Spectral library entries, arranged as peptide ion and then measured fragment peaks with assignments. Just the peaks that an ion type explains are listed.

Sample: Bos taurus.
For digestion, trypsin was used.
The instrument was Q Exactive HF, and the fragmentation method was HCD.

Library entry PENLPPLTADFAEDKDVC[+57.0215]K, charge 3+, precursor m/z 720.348
120.081, 15 imm. F / 129.102, 7 y1-H2O / 130.086, 3 y1-NH3
147.113, 9 y1 / 173.091, 3 internal-TA / 183.149, 11 internal-LP-CO
195.112, 3 internal-PP / 199.107, 32 a2 / 211.143, 10 internal-LP
227.102, 45 b2 / 288.119, 5 internal-TAD / 289.133, 4 y2-H2O
294.182, 3 internal-PLT-H2O / 307.143, 29 y2 / 308.198, 8 internal-LPP
312.193, 4 internal-PLT / 313.152, 3 a3 / 325.186, 3 internal-NLP
341.145, 89 b3 / 406.212, 12 y3 / 426.234, 24 a4
437.203, 6 b4-NH3 / 438.198, 5 y7-H2O++ / 454.229, 24 b4
480.284, 3 internal-PPLTA / 482.722, 3 y8++ / 498.256, 5 internal-PLTAD
521.237, 10 y4 / 523.290, 7 a5 / 551.280, 17 b5
556.254, 6 y9++ / 595.305, 22 internal-PPLTAD / 649.333, 13 y5
699.815, 4 y12++ / 761.419, 9 b7 / 764.356, 10 y6
795.872, 3 y14-H2O++ / 804.881, 16 y14++ / 844.404, 11 y15-H2O++
853.407, 100 y15++ / 875.396, 4 y7-H2O / 893.400, 12 y7
964.436, 16 y8 / 1048.534, 6 b10 / 1111.505, 13 y9
1226.536, 12 y10 / 1297.565, 11 y11 / 1398.620, 13 y12
1511.700, 5 y13 / 1608.755, 11 y14 / 1705.823, 3 y15
Confidence: confident, 99%